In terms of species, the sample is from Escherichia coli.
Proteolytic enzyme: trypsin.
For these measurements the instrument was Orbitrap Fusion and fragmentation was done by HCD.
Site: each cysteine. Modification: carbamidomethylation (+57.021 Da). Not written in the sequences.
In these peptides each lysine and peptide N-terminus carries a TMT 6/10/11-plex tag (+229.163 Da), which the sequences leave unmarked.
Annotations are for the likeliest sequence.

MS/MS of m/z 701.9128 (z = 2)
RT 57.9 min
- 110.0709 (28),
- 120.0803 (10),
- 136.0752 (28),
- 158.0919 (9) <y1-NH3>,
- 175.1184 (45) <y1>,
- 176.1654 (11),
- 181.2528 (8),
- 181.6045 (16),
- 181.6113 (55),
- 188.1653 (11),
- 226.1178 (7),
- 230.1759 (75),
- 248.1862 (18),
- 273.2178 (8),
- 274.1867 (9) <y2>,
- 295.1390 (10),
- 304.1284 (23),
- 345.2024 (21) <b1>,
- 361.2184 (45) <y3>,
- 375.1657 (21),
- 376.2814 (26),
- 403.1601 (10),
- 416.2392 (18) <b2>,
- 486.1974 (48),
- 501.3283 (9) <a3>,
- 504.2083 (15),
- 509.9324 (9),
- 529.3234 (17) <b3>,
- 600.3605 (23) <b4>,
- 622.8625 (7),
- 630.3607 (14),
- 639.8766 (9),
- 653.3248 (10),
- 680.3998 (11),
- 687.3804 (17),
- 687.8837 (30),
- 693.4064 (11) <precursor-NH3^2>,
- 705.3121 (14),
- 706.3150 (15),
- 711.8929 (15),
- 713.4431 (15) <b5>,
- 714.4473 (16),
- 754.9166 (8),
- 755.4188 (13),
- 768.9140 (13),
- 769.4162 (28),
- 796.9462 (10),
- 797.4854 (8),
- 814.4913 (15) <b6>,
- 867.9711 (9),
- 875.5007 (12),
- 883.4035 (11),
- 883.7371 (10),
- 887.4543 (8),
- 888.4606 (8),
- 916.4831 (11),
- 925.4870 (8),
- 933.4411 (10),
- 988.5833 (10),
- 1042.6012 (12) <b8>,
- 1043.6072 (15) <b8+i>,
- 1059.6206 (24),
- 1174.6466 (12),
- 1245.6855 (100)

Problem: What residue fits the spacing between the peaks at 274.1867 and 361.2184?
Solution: The step is 87.0317; serine (S) has residue mass 87.0320 and matches it.

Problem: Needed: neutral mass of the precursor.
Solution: The calculation (m/z − 1.00728) × 2 returns 1401.811 Da.

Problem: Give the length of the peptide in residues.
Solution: A total of 11 residues.

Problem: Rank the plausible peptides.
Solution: DALALTLDSVR, 99%

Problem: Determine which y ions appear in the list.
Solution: y1, y2 and y3.

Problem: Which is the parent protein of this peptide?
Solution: Iron-sulfur cluster assembly protein SufD (sufD, P77689), residues 75 to 85.

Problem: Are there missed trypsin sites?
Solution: Zero missed sites.

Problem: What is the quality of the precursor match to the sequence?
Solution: m/z calculated: 701.9088. Resulting error: +5.7 ppm.